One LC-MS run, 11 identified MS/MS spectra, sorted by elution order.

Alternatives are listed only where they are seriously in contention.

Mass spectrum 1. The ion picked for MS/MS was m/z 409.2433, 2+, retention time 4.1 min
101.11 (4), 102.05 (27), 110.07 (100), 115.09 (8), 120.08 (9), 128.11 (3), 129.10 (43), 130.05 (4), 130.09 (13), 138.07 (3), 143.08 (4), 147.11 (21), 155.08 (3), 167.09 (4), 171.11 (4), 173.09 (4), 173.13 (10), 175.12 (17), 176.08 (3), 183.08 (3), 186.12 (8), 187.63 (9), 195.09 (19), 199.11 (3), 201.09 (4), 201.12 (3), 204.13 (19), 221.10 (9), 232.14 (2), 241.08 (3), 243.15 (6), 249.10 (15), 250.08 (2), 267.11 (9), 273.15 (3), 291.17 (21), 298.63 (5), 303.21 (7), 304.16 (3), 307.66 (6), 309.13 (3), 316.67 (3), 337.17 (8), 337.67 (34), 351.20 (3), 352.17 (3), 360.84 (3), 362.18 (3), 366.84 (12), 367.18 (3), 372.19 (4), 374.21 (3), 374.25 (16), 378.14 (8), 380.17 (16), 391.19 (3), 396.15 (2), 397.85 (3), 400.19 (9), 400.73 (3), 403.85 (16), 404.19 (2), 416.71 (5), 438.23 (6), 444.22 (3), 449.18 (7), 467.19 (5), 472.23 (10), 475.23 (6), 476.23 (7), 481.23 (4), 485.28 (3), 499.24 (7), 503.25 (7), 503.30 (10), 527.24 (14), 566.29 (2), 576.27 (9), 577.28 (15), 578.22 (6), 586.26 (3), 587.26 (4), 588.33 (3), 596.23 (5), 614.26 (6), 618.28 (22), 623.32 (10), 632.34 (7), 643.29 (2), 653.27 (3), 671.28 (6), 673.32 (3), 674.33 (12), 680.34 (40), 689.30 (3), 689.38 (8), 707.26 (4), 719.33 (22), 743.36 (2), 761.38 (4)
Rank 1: KTAELAGK (prob. 0.90)
Monoisotopic mass: 816.4705 Da | Observed mass: 816.472 Da | Residues whose order the peaks leave open: A3-A6
Matched peaks: y1-H2O at 129.10, E immonium at 102.05, y1 at 147.11, y2 at 204.13, y1-NH3 at 130.09, y2-H2O at 186.12, y7 at 689.38, a1 at 101.11, y6 at 588.33, prec-NH3²⁺ at 400.73
Probable second peptide in the scan: EHEAEEEAKR/3 at m/z 409.86, with y1 at 175.12, b2 at 267.11, y2 at 303.21, y3 at 374.25, b3 at 396.15, b4 at 467.19, y4 at 503.30, b5 at 596.23, y5 at 632.34, y6 at 761.38

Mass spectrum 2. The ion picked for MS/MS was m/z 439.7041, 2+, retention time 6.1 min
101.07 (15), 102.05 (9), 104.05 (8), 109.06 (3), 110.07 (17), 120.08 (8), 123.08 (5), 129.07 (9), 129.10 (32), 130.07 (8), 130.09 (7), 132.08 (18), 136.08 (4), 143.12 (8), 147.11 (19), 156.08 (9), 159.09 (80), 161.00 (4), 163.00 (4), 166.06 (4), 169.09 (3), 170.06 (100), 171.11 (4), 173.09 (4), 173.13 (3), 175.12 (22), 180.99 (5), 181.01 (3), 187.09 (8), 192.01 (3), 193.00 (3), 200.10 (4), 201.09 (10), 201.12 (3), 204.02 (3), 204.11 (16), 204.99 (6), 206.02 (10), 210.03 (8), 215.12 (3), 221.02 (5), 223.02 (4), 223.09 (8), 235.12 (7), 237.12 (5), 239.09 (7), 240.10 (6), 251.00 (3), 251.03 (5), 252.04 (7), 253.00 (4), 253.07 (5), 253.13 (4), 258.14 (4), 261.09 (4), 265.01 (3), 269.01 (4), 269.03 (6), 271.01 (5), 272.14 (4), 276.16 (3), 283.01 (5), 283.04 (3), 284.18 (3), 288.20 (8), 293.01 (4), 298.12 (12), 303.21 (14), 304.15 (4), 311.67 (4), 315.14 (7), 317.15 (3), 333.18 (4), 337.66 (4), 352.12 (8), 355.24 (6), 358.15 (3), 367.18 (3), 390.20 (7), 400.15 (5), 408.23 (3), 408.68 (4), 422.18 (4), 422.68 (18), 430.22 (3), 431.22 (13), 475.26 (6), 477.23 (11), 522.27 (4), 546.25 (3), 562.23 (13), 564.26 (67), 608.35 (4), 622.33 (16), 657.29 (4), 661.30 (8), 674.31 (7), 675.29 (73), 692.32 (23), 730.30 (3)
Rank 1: WQSSGGEK (prob. 0.99)
Monoisotopic mass: 877.3930 Da | Observed mass: 877.394 Da | Residues whose order the peaks leave open: none
Matched peaks: W immonium at 159.09, y7-NH3 at 675.29, y6 at 564.26, y1-H2O at 129.10, y7 at 692.32, y1 at 147.11, Q immonium at 101.07, b2-NH3 at 298.12, y5 at 477.23, E immonium at 102.05, y7-H2O at 674.31, y1-NH3 at 130.09, y4 at 390.20, b2 at 315.14, y3 at 333.18, y2-H2O at 258.14, y7-H2O²⁺ at 337.66, y6-H2O at 546.25, y2 at 276.16

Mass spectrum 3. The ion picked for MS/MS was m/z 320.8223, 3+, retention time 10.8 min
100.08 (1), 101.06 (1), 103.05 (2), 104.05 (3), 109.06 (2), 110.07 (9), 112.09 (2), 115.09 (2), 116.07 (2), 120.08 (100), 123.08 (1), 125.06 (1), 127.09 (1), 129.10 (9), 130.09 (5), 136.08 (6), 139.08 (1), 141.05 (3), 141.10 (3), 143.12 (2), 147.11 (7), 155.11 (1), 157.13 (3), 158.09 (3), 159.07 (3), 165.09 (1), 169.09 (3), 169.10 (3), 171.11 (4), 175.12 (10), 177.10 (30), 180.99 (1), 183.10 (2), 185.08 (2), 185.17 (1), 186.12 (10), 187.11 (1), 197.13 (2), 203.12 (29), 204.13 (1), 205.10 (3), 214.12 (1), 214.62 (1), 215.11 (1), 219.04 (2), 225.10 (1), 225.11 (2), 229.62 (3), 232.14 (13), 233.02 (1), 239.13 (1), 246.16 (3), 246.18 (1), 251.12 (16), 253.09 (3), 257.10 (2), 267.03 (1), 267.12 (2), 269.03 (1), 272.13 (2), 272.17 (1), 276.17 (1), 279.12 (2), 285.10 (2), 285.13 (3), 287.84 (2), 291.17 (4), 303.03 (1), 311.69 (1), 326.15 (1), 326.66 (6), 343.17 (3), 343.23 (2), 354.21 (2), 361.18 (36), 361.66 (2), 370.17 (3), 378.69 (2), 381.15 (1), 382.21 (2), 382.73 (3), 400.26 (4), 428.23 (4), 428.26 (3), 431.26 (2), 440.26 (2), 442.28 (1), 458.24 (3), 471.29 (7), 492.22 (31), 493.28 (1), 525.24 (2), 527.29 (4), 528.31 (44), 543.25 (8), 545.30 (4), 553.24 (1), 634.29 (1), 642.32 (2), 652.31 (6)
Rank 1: GFNVDHSGK (prob. 0.99)
Monoisotopic mass: 959.4461 Da | Observed mass: 959.445 Da | Residues whose order the peaks leave open: G1-F2
Matched peaks: F immonium at 120.08, a2 at 177.10, y2-H2O at 186.12, y1-H2O at 129.10, H immonium at 110.07, y5 at 543.25, y1 at 147.11, y1-NH3 at 130.09, y4 at 428.23, y3 at 291.17, y7-NH3²⁺ at 370.17, b2 at 205.10, y6 at 642.32, y7²⁺ at 378.69, y5²⁺ at 272.13, y5-H2O at 525.24, y4²⁺ at 214.62, y2 at 204.13, y2-NH3 at 187.11

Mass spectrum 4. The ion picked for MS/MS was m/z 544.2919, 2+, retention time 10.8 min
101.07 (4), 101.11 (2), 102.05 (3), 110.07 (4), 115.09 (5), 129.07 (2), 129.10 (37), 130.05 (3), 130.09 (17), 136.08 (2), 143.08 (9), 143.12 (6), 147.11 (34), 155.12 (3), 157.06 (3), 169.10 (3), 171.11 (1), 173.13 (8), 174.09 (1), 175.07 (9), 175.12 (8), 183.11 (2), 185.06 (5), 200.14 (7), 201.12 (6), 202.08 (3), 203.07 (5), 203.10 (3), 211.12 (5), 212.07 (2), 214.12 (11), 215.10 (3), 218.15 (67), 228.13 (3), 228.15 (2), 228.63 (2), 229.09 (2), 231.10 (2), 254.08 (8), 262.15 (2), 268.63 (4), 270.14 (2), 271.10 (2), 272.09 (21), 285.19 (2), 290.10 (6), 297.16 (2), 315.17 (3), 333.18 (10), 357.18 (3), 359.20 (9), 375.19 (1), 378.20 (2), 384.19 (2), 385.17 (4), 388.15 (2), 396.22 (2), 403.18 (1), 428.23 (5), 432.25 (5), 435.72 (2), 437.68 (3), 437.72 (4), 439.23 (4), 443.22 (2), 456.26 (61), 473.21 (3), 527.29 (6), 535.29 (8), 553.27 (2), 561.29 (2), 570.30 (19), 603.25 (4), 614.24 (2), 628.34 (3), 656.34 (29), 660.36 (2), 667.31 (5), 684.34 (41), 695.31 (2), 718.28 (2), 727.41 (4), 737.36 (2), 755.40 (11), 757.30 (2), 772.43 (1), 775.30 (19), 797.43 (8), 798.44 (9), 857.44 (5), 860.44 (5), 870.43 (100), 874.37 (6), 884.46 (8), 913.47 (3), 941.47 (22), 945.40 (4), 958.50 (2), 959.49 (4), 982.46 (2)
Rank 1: ARAEVEVDAK (prob. 0.99)
Monoisotopic mass: 1086.5669 Da | Observed mass: 1086.569 Da | Residues whose order the peaks leave open: A1-R2, A3-E4
Matched peaks: b8 at 870.43, y2 at 218.15, internal RAEV at 456.26, y1-H2O at 129.10, y1 at 147.11, b6 at 656.34, b9 at 941.47, y1-NH3 at 130.09, b7 at 755.40, y3 at 333.18, prec-H2O²⁺ at 535.29, y2-H2O at 200.14, b5 at 527.29, y2-NH3 at 201.12, b4 at 428.23, y4 at 432.25, y8 at 860.44, b2-NH3 at 211.12, a7 at 727.41, y3-H2O at 315.17, a9 at 913.47, internal VD at 215.10, a6 at 628.34, E immonium at 102.05, b8²⁺ at 435.72, b2 at 228.15, y6 at 660.36, b7²⁺ at 378.20, y5 at 561.29, K immonium at 101.11

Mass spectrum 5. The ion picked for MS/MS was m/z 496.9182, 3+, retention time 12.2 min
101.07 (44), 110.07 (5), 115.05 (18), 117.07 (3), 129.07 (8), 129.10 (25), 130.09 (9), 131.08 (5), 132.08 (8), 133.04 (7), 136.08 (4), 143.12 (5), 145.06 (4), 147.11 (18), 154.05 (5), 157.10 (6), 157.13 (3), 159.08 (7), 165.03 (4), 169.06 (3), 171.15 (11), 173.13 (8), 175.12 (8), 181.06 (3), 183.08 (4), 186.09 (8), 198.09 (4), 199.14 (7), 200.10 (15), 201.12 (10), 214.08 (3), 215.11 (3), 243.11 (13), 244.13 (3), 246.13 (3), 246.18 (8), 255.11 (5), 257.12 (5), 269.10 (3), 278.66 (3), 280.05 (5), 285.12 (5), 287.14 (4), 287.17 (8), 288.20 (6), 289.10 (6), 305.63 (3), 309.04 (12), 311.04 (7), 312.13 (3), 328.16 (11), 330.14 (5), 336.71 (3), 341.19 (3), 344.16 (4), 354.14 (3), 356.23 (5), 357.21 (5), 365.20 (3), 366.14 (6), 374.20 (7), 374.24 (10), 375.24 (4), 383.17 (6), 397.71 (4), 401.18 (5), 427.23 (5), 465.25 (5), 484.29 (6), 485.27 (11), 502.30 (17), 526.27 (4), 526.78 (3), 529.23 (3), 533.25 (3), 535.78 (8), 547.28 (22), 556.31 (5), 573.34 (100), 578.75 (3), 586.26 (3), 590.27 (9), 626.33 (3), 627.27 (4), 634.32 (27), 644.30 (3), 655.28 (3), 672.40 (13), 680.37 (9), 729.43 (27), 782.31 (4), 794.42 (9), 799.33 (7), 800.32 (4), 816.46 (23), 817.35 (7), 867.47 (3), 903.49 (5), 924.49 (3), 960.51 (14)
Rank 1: GGQSAQGSSGVAQQVK (prob. 0.99)
Monoisotopic mass: 1487.7328 Da | Observed mass: 1487.733 Da | Residues whose order the peaks leave open: none
Matched peaks: y5 at 573.34, Q immonium at 101.07, y7 at 729.43, y1-H2O at 129.10, y8 at 816.46, b2 at 115.05, y1 at 147.11, y4 at 502.30, internal AQ at 200.10, y10 at 960.51, y6 at 672.40, b3 at 243.11, y4-NH3 at 485.27, internal AQQ at 328.16, y3 at 374.24, y1-NH3 at 130.09, y5²⁺ at 287.17, internal GQ at 186.09, y11-H2O²⁺ at 535.78, y2 at 246.18, b10 at 817.35, b10-H2O at 799.33, internal SA at 159.08, y4-H2O at 484.29, internal GV at 157.10, b5-H2O at 383.17, y3-NH3 at 357.21, internal QQ at 257.12, b4 at 330.14, b5 at 401.18, y3-H2O at 356.23, internal VAQQ at 427.23, internal SA-CO at 131.08, y5-NH3 at 556.31, y9 at 903.49, internal QSA at 287.14, internal GQSA at 344.16, b10-NH3 at 800.32, internal GS at 145.06, b6 at 529.23, b8-H2O at 655.28, a3 at 215.11, y6²⁺ at 336.71, b4-H2O at 312.13, y5-NH3²⁺ at 278.66, b7 at 586.26, internal SGV at 244.13, internal GS-CO at 117.07

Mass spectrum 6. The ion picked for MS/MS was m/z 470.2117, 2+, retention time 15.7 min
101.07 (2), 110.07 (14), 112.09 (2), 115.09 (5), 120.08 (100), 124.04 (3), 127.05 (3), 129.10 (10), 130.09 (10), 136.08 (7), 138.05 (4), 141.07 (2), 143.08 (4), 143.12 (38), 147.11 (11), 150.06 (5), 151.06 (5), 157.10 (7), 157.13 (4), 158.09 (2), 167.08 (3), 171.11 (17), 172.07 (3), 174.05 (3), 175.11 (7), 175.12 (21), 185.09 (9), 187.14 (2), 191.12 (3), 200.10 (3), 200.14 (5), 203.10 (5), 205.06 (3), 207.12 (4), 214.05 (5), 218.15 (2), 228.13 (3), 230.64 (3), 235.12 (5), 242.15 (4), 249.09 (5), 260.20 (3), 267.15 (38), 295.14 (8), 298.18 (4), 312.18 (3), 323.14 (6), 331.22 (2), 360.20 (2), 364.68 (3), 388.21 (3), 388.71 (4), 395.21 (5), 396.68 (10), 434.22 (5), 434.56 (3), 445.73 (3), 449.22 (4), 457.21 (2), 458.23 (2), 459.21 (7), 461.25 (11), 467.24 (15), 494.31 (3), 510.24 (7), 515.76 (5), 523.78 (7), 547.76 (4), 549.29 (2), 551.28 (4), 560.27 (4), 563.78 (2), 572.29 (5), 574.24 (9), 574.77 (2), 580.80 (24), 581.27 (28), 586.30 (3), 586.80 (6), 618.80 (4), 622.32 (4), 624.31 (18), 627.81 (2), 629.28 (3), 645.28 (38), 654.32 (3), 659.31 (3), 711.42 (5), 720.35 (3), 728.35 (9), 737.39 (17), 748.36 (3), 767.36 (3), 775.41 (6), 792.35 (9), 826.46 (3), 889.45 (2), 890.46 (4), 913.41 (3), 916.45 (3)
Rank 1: FFADM[Oxidation]HR (prob. 0.99)
Monoisotopic mass: 938.4069 Da | Observed mass: 938.409 Da | Residues whose order the peaks leave open: none
Matched peaks: F immonium at 120.08, a2 at 267.15, y5 at 645.28, y1 at 175.12, H immonium at 110.07, y6²⁺ at 396.68, y4 at 574.24, y6-CH4SO at 728.35, y6 at 792.35, b2 at 295.14, y4-CH4SO at 510.24, y3 at 459.21, y5²⁺ at 323.14, y3-CH4SO at 395.21, y6-CH4SO²⁺ at 364.68, y2 at 312.18, R-NH3 immonium at 112.09, y1-NH3 at 158.09

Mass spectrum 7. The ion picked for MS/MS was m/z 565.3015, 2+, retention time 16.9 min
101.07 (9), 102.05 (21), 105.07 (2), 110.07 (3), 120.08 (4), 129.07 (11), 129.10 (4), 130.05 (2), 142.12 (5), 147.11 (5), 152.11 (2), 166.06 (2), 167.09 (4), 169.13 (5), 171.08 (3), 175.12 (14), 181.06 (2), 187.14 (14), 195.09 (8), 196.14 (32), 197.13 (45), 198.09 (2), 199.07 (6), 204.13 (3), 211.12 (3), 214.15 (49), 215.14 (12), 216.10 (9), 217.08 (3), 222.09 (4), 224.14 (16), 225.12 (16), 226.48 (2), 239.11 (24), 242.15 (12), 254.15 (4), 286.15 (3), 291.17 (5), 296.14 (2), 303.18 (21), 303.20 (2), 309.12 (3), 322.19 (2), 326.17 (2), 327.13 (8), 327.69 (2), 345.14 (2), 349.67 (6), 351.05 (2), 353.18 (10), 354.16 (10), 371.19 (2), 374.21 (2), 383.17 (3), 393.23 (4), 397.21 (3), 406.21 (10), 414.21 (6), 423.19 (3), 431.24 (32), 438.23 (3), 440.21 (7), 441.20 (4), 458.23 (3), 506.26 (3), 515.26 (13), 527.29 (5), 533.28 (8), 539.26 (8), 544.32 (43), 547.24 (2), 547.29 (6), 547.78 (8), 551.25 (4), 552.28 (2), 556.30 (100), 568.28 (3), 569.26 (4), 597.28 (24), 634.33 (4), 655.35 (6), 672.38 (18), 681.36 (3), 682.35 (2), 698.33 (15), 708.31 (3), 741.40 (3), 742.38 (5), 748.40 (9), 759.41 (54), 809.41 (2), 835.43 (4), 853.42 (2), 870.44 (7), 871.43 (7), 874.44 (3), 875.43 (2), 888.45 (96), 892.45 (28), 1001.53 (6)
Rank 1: QIESQLQQR (prob. 0.99)
Monoisotopic mass: 1128.5887 Da | Observed mass: 1128.588 Da | Residues whose order the peaks leave open: none
Matched peaks: prec-H2O²⁺ at 556.30, y7 at 888.45, y6 at 759.41, a2 at 214.15, y4 at 544.32, y3 at 431.24, E immonium at 102.05, y2 at 303.18, y5 at 672.38, b2-H2O at 224.14, b2-NH3 at 225.12, y1 at 175.12, b2 at 242.15, b3-NH3 at 354.16, b3-H2O at 353.18, a1 at 101.07, internal SQ at 216.10, internal ESQ-H2O at 327.13, y7-H2O at 870.44, y7-NH3 at 871.43, b4-H2O at 440.21, y3-NH3 at 414.21, internal ES-H2O at 199.07, y5-NH3 at 655.35, y8 at 1001.53, y6-NH3 at 742.38, y4-NH3 at 527.29, b4-NH3 at 441.20, b5-NH3 at 569.26, b6-H2O at 681.36, b5-H2O at 568.28, b4 at 458.23, y6-H2O at 741.40, internal ES at 217.08, y2-NH3 at 286.15, b7-H2O at 809.41, internal SQ-H2O at 198.09, b3 at 371.19, internal ESQ at 345.14, b6-NH3 at 682.35

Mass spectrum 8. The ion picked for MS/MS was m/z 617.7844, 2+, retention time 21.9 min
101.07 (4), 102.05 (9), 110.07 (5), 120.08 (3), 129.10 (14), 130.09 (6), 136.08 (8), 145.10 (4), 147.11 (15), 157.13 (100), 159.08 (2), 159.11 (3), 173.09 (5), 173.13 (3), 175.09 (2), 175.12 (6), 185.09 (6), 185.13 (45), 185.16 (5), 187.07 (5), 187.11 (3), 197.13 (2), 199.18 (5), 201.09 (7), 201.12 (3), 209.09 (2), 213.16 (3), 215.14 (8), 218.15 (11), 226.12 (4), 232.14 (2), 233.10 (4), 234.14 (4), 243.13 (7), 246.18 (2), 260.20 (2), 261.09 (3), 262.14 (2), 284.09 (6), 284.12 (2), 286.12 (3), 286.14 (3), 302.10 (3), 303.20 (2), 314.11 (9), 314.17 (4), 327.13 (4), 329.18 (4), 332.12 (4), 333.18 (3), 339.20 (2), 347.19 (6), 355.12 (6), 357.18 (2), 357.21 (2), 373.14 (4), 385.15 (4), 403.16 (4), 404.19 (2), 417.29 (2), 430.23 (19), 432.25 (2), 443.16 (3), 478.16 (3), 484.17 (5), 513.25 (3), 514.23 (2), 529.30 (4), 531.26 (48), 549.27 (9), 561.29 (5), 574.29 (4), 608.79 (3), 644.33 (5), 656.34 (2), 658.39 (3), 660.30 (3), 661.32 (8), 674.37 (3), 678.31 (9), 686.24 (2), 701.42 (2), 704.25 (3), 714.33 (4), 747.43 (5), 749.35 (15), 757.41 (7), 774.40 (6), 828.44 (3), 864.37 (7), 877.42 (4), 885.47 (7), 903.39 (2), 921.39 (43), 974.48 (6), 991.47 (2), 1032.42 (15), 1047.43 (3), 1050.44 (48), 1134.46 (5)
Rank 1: DSM[Oxidation]GAIDVPADK (prob. 0.90)
Monoisotopic mass: 1233.5547 Da | Observed mass: 1233.554 Da | Residues whose order the peaks leave open: D1-M3, I6-D7
Matched peaks: y4 at 430.23, y1 at 147.11, y1-H2O at 129.10, y9 at 885.47, y7 at 757.41, y1-NH3 at 130.09, y5 at 529.30, y8 at 828.44, b5 at 478.16, y3 at 333.18, prec-H2O²⁺ at 608.79, y2 at 262.14

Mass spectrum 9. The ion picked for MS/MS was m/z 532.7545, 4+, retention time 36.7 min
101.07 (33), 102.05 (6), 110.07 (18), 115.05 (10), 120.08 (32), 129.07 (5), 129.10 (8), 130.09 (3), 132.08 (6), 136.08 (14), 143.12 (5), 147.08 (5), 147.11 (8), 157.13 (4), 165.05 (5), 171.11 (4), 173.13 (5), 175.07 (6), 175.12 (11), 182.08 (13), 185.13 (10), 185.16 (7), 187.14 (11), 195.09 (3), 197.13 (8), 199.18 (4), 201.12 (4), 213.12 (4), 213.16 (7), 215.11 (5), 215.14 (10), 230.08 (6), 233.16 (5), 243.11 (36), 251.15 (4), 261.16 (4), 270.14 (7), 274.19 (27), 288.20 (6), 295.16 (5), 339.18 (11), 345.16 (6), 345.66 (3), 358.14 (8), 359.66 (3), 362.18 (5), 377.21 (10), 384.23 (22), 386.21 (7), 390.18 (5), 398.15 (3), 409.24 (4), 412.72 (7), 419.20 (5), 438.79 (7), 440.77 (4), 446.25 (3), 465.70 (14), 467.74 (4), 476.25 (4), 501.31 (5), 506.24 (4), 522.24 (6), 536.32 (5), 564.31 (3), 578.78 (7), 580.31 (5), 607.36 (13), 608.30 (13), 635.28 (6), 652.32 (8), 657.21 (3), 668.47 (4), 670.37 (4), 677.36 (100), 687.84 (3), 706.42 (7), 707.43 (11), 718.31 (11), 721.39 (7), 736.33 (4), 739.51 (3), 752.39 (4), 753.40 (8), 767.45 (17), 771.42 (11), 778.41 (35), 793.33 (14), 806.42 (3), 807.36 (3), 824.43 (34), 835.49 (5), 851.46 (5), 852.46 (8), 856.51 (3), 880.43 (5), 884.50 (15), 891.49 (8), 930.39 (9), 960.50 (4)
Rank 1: ELGHSETAFLLHSDDSDVR (prob. 0.99)
Monoisotopic mass: 2126.9869 Da | Observed mass: 2126.989 Da | Residues whose order the peaks leave open: E1-T7, S13-D15, S16-D17
Matched peaks: F immonium at 120.08, y2 at 274.19, H immonium at 110.07, y8²⁺ at 465.70, y7 at 793.33, y1 at 175.12, a2 at 215.14, y8 at 930.39, y11²⁺ at 652.32, y10²⁺ at 578.78, a1 at 102.05, y9²⁺ at 522.24, b6-H2O at 635.28, b4-H2O at 419.20, b7-H2O at 736.33, b5-H2O at 506.24, y4 at 476.25, b8-H2O at 807.36, y12²⁺ at 687.84

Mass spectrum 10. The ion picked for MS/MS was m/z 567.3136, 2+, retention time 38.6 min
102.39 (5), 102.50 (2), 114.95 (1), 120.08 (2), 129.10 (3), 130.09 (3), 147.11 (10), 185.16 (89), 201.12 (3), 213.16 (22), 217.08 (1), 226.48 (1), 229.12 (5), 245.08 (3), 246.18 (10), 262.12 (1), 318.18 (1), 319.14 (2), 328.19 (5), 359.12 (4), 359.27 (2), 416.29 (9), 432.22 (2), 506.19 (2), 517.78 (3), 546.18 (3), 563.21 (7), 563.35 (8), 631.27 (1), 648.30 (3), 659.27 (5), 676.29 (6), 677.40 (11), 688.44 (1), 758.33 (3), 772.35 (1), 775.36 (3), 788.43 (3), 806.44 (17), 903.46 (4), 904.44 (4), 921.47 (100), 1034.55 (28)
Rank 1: VLDENFGIVK (prob. 0.99)
Monoisotopic mass: 1132.6128 Da | Observed mass: 1132.613 Da | Residues whose order the peaks leave open: none
Matched peaks: y8 at 921.47, a2 at 185.16, y9 at 1034.55, b2 at 213.16, y7 at 806.44, y6 at 677.40, y2 at 246.18, y1 at 147.11, y4 at 416.29, y5 at 563.35, b3 at 328.19, internal LD at 229.12, y8-NH3 at 904.44, y8-H2O at 903.46, internal DEN at 359.12, y7-H2O at 788.43, y1-H2O at 129.10, y1-NH3 at 130.09, internal LD-CO at 201.12, b7-NH3 at 758.33, y9²⁺ at 517.78, internal DE at 245.08, b7 at 775.36, y3 at 359.27, internal DENF at 506.19, internal NFGI at 432.22, internal NFG at 319.14, F immonium at 120.08, internal FGI at 318.18, internal NF at 262.12, internal DE-CO at 217.08

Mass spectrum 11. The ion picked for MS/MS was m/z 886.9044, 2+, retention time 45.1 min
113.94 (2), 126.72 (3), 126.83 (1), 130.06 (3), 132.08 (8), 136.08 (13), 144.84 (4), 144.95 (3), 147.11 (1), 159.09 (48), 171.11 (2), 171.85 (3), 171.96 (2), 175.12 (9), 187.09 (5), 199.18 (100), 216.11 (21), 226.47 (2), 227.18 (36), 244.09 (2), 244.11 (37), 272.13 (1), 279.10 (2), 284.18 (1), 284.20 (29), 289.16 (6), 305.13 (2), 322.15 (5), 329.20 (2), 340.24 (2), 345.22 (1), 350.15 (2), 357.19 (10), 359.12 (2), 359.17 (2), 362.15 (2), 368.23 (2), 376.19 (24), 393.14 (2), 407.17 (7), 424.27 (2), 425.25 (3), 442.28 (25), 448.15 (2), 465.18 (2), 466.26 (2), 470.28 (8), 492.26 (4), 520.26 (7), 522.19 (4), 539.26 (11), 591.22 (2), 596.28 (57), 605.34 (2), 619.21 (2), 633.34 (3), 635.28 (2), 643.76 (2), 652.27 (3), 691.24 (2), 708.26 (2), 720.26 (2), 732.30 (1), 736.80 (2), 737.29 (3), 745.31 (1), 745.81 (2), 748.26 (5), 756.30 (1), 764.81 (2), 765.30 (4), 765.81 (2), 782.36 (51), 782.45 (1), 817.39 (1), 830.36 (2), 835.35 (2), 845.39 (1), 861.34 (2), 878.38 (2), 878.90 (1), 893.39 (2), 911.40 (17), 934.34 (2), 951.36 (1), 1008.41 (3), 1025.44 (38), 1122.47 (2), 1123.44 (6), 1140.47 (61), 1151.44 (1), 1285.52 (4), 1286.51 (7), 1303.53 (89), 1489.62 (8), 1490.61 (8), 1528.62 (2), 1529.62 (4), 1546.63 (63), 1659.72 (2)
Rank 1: IIGWYDNEWGYSNR (prob. 0.99)
Monoisotopic mass: 1771.7954 Da | Observed mass: 1771.794 Da | Residues whose order the peaks leave open: none
Matched peaks: a2 at 199.18, y10 at 1303.53, y12 at 1546.63, y9 at 1140.47, y5 at 596.28, y6 at 782.36, W immonium at 159.09, y8 at 1025.44, internal GW at 244.11, b2 at 227.18, b3 at 284.20, a4 at 442.28, y3 at 376.19, internal GW-CO at 216.11, y7 at 911.40, Y immonium at 136.08, y4 at 539.26, internal IGW at 357.19, y1 at 175.12, y11 isotope at 1490.61, b4 at 470.28, y11 at 1489.62, y10-NH3 at 1286.51, internal GWY at 407.17, internal IGWY at 520.26, y2 at 289.16, y9-NH3 at 1123.44, internal WY-CO at 322.15, y12-NH3 at 1529.62, y10-H2O at 1285.52, y11-NH3²⁺ isotope at 737.29, b5 at 633.34, y8-NH3 at 1008.41, y10²⁺ at 652.27, y3-NH3 at 359.17, a5 at 605.34, y9-H2O at 1122.47, internal WYD at 465.18, y11-NH3²⁺ at 736.80, internal YD at 279.10, y12-H2O at 1528.62, y10-NH3²⁺ at 643.76, y13 at 1659.72, y13²⁺ at 830.36, prec-NH3²⁺ at 878.38, internal WY at 350.15, y11²⁺ isotope at 745.81, internal IG at 171.11, internal NE at 244.09, y7-H2O at 893.39, internal DNE at 359.12, internal YDN at 393.14, y12-H2O²⁺ at 764.81, y11²⁺ at 745.31, b7-NH3 at 845.39, y2-NH3 at 272.13

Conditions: Protease: trypsin. The mass spectrometer used was Orbitrap Exploris 480, with HCD as the fragmentation method.